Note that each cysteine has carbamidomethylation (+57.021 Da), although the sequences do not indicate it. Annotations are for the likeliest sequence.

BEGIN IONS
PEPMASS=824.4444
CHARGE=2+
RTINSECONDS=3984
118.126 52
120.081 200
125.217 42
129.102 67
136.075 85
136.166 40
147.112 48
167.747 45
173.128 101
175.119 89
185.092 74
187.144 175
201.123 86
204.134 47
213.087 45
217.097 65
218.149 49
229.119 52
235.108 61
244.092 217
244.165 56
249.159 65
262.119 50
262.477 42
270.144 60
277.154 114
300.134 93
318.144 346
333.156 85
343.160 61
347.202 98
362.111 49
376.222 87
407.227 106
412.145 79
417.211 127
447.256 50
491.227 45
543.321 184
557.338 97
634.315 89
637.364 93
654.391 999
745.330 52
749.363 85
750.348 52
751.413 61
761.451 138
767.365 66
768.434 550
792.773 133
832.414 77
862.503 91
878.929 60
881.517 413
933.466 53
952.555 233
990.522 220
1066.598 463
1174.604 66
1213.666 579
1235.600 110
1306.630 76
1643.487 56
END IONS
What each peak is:
654.391  y6
1213.666  y11
768.434  y7
1066.598  y10
881.517  y8
318.144  b3-18
952.555  y9
120.081  imm. F
417.211  b4-18
173.128  int. TV-28
347.202  y3
557.338  y5
637.364  y6-17
175.119  y1
201.123  int. TV
749.363  b7-18
333.156  int. FNA
767.365  b7
217.097  b2-18
235.108  b2
751.413  y7-17
750.348  b7-17
262.119  int. FN
Possible identities:
* FSTVFNAINPPITAR [almost certain, 99%]
Elemental formula: C76H118N20O21; Monoisotopic mass: 1646.8780 Da; Mass error: -2.3 ppm; Intensity explained: 60%; Bond coverage: 10 of 14; Protein: Uncharacterized protein LOC116296302 (LOC116296302, A0A6P8I5E5); Position in protein: 175-189; Neutral mass: 1646.874 Da; Order not shown by the fragments: F1-S2, T3-V4, P11-I12, T13-A14
Likely also present: YIVVAGITPTPFGEGK/2 at m/z 824.95, with y1 147.112, y2 204.134, b2 277.154, b3 376.222, y6 634.315, y8 832.414, y9 933.466, y12 1174.604

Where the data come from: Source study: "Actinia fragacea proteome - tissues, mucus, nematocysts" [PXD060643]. Organism of origin: Actinia fragacea. The enzyme used for digestion was trypsin. MS used: Q Exactive HF.